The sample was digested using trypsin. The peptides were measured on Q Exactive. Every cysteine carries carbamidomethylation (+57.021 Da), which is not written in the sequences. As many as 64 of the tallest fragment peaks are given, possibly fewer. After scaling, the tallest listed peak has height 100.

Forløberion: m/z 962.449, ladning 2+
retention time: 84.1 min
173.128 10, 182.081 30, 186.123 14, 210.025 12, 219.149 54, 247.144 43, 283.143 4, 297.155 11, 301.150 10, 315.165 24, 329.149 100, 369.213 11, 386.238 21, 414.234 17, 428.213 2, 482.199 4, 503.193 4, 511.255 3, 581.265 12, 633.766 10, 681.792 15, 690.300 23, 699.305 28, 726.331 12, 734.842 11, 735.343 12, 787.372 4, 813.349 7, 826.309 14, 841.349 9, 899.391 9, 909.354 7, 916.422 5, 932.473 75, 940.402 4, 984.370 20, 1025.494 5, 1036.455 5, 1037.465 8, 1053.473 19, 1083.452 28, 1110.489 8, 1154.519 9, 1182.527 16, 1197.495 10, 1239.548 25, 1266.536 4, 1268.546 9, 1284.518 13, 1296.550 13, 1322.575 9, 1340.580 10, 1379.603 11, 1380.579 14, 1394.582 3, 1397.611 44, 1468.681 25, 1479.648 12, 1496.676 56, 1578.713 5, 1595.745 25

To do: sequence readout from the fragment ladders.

Neutral precursor mass: 1922.883 Da, from m/z 962.449 at charge 2+.

From a start of water plus a proton (19.018), the y ions read from the C-terminal end:
y1 182.081: +163.063 = Y
y2 329.149: +147.068 = F
y3 428.213: +99.064 = V
y? 1268.546: +840.333 = residues not identified by this step
From the final y ion to the whole peptide (MH+): 655.34 = residues not identified by this step

Beginning at a proton (1.007), read the b ions from the N-terminus:
b? 315.165: +314.158 = a gap that could be K + W, or Q + W
b? 414.234: +99.069 = V
b? 787.372: +373.138 = residues not identified by this step
b? 916.422: +129.050 = E
b? 1053.473: +137.051 = H
b? 1110.489: +57.016 = G
b? 1239.548: +129.059 = E
b? 1340.580: +101.032 = T
b? 1397.611: +57.031 = G
b? 1496.676: +99.065 = V
b? 1595.745: +99.069 = V
Step from the last b ion to MH+ less water: 310.14 = a gap that could be F + Y

Joining the ladders at b 414.234 and y 1268.546: 242.12 = a gap that could be E + L/I, or K + N, or N + Q
Joining the ladders at b 787.372 and y 1268.546: 131.02 = M

Putting the steps together: [314.158 Da]V[242.12 Da]MEHGETGVVFY. This is not a full sequence.

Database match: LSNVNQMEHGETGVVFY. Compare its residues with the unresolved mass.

Gap 314.158 -> LSN (314.159)
Gap 242.12 -> NQ (242.102)
The whole peptide comes to 1922.883 Da, against 1922.883 measured.

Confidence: 99%
Labelled peaks: 173.128: a2; 182.081: y1; 219.149: int(VF-CO); 247.144: int(VF); 297.155: b3-H2O; 301.150: int(SNV); 315.165: b3; 329.149: y2; 386.238: a4; 414.234: b4; 428.213: y3; 503.193: int(NQME); 511.255: b5-NH3; 690.300: b13-H2O²⁺; 699.305: b13²⁺; 787.372: b7; 899.391: b8-NH3; 916.422: b8; 1036.455: b9-NH3; 1053.473: b9; 1110.489: b10; 1239.548: b11; 1268.546: y11; 1322.575: b12-H2O; 1340.580: b12; 1379.603: b13-H2O; 1380.579: b13-NH3; 1397.611: b13; 1468.681: a14; 1479.648: b14-NH3; 1496.676: b14; 1578.713: b15-NH3; 1595.745: b15